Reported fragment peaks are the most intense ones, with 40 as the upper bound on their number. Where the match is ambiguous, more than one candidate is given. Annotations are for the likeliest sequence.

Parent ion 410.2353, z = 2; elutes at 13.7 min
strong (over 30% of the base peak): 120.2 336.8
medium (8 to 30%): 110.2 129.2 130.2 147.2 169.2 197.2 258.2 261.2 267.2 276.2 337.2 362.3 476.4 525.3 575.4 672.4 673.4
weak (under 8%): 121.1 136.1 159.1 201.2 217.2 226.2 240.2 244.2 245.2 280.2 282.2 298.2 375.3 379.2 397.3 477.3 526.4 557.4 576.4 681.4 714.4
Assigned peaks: 129.2 y1-H2O, 147.2 y1, 217.2 a2, 245.2 b2, 258.2 y2-H2O, 276.2 y2, 336.8 y6++, 375.3 y3, 476.4 y4, 477.3 y4 isotope, 557.4 y5-H2O, 575.4 y5, 576.4 y5 isotope, 672.4 y6
Candidates:
1) FPVTVEK (0.99)
PTMs: none
Monoisotopic mass: 818.4538 Da
Source protein: Putative [LysW]-aminoadipate semialdehyde/glutamate semialdehyde transaminase (lysJ, A9A1K8)
Protein positions: 14-20
Measured neutral mass: 818.456 Da

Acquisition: The sample analysed here came from Nitrosopumilus maritimus SCM1. The study asks how growth temperature and iron availability interact to shape iron requirements and iron use efficiency in the marine ammonia-oxidizing archaeon Nitrosopumilus maritimus SCM1. Cultures were grown at 23, 27 and 32 °C under low-iron (250 nM) and high-iron (1.25 µM) conditions, and whole-cell proteomes were compared. Sample details: strain: SCM1; material: whole cells; medium: trace metal clean medium with 1 mM ammonia. Peptides were produced with trypsin as the protease. The mass spectrometer was Orbitrap Fusion. Low-resolution MS/MS; allow 0.5 m/z on fragment masses.